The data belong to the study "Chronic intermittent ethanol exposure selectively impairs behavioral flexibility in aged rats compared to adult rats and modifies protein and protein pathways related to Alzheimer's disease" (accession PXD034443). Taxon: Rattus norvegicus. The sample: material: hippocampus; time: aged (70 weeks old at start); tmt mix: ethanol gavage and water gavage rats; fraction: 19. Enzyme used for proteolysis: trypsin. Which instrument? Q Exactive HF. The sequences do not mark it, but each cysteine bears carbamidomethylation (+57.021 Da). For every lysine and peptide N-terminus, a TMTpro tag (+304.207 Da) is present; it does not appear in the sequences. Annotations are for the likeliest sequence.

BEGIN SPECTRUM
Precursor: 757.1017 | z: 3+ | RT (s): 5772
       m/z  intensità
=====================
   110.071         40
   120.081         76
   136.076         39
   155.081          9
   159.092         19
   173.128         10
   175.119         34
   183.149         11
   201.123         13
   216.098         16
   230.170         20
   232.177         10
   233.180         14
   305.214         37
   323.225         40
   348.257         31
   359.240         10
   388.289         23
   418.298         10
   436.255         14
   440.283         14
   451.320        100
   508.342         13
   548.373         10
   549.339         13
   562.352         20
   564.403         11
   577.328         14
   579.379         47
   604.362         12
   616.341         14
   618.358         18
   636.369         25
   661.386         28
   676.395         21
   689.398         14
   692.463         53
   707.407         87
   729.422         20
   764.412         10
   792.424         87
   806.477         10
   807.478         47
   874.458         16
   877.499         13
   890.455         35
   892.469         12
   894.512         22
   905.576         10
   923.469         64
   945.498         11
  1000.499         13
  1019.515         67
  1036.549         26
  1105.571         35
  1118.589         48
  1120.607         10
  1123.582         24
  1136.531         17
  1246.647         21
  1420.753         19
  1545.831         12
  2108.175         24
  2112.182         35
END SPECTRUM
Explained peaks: y1 at 451.320 | y2 at 579.379 | y3 at 692.463 | y5 at 905.576 | b3 at 604.362 | b4 at 661.386 | b5 at 792.424 | b6 at 923.469 | b7 at 1036.549 | b8 at 1123.582 | y2-NH3 at 562.352 | b8-H2O at 1105.571 | whole tag at 305.214
Rank 1: GELGMMLSLQNVIQK (confident)
PTMs: only the fixed ones; Molecular formula: C87[13C]14H175N21[15N]4O28S2; Monoisotopic mass: 2268.2831 Da; Mass error: +0.1 ppm; Bonds covered: 10 of 14; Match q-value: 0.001; Protein match: Armadillo repeat-containing protein 1 (Armc1, A0A9K3Y717); Position in protein: 78-92; Taxon: Rattus norvegicus; Observed mass: 2268.283 Da; Residues the ladder does not order: G1-L3, L9-Q10, N11-V12
Probable co-eluting peptide: MLSAVSQQVQCIQEALR, charge 3, m/z 755.74; its peaks: y1 at 175.119 | y3 at 359.240 | b2 at 549.339 | y5 at 616.341 | b3 at 636.369 | b4 at 707.407 | y6 at 729.422 | b5 at 806.477